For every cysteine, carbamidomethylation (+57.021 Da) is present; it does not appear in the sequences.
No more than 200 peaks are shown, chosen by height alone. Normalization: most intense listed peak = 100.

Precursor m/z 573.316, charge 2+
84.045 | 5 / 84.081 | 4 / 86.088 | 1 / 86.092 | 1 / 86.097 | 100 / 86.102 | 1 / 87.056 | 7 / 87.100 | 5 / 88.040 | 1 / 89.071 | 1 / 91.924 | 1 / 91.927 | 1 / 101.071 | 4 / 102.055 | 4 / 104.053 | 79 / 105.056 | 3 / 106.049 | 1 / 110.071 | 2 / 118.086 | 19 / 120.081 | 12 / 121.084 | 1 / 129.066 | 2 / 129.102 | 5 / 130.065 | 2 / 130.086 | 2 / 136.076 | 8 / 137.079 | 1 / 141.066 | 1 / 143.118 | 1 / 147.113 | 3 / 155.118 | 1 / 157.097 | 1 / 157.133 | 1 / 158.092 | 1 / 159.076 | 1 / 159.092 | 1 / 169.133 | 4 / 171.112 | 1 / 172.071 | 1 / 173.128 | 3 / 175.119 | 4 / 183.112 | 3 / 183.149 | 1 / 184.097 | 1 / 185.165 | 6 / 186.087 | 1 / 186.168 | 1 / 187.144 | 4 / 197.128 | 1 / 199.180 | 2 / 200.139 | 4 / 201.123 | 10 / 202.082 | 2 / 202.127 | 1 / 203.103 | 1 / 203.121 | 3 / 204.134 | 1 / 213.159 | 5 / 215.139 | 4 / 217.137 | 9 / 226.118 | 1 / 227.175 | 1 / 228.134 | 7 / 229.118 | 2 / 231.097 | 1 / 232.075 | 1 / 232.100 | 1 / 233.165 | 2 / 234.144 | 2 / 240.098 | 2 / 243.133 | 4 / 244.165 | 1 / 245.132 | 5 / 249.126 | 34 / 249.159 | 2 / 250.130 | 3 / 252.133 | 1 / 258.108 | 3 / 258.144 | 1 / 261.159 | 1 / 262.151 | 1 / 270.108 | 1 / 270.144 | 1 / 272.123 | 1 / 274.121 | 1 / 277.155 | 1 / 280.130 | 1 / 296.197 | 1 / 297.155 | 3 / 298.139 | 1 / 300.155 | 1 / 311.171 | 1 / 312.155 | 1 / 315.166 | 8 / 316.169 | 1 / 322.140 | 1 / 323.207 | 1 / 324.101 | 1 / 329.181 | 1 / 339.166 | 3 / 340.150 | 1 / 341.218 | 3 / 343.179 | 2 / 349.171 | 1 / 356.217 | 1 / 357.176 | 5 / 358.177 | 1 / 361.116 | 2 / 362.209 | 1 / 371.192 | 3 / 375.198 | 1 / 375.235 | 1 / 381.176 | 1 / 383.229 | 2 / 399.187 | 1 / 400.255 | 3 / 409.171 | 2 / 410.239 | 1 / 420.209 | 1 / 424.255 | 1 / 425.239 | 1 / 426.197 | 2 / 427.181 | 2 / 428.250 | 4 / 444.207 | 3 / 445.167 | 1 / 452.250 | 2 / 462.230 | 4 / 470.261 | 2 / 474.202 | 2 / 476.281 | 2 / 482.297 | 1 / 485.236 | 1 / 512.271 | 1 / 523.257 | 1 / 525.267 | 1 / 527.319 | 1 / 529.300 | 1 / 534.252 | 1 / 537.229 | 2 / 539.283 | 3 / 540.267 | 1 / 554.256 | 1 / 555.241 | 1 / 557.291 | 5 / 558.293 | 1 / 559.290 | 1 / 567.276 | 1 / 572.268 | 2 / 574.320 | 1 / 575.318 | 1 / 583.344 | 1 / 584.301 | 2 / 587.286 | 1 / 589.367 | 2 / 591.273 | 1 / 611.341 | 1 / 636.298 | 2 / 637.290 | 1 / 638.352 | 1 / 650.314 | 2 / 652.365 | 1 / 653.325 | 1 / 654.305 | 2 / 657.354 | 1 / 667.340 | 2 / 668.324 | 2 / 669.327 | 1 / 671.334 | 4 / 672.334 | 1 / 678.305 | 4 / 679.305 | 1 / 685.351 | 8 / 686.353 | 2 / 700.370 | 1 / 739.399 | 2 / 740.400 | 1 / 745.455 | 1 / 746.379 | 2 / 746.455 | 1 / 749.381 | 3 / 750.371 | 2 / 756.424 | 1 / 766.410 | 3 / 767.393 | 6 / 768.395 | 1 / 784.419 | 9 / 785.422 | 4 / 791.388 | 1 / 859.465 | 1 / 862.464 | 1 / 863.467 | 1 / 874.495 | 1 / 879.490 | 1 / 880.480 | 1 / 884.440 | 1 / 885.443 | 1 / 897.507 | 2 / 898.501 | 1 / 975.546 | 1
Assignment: LSNLEQVIMV
Estimated confidence: 0.99
Close rivals: none
PTMs: none; Theoretical neutral mass: 1144.6162 Da; Matched intensity: 69%; Bond coverage: 8 of 9; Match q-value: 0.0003; Observed mass: 1144.617 Da; Residues the ladder does not order: L1-S2
Labelled peaks:
84.045	E-H2O immonium
86.097	L/I immonium
87.056	N immonium
87.100	L/I immonium+i
101.071	Q immonium
102.055	E immonium
104.053	M immonium
105.056	M immonium+i
118.086	y1
173.128	a2
183.112	b2-H2O
185.165	VI-CO internal
186.168	VI-CO internal+i
200.139	NL-CO internal
201.123	b2
202.082	SN internal
202.127	b2+i
213.159	VI internal
215.139	LE-CO internal
217.137	IM-CO internal
228.134	NL internal
240.098	EQ-H2O internal
243.133	LE internal
245.132	IM internal
249.126	y2
250.130	y2+i
258.108	EQ internal
297.155	b3-H2O
298.139	b3-NH3
315.166	b3
316.169	b3+i
339.166	NLE-H2O internal
341.218	QVI internal
357.176	NLE internal
358.177	NLE internal+i
362.209	y3
371.192	LEQ internal
400.255	a4
410.239	b4-H2O
428.250	b4
444.207	SNLE internal
470.261	LEQV internal
485.236	NLEQ internal
529.300	a5
539.283	b5-H2O
540.267	b5-NH3
557.291	b5
558.293	b5+i
657.354	a6
667.340	b6-H2O
668.324	b6-NH3
669.327	b6-NH3+i
685.351	b6
686.353	b6+i
700.370	y6-H2O
756.424	a7
766.410	b7-H2O
767.393	b7-NH3
768.395	b7-NH3+i
784.419	b7
785.422	b7+i
879.490	b8-H2O
880.480	b8-NH3
897.507	b8

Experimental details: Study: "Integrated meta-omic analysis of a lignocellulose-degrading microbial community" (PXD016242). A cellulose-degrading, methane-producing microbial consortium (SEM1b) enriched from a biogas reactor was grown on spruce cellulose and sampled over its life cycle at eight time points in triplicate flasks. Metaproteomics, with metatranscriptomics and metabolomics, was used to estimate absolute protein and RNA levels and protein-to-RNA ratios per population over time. Recorded for this sample: organism: SEM1b microbial consortium (Ruminiclostridium thermocellum, Coprothermobacter proteolyticus, Methanothermobacter thermautotrophicus and others); material: cells from culture; medium: spruce cellulose medium; time: 13 h. Digestion enzyme: trypsin. Fragmentation was carried out by HCD, with Q Exactive as the instrument.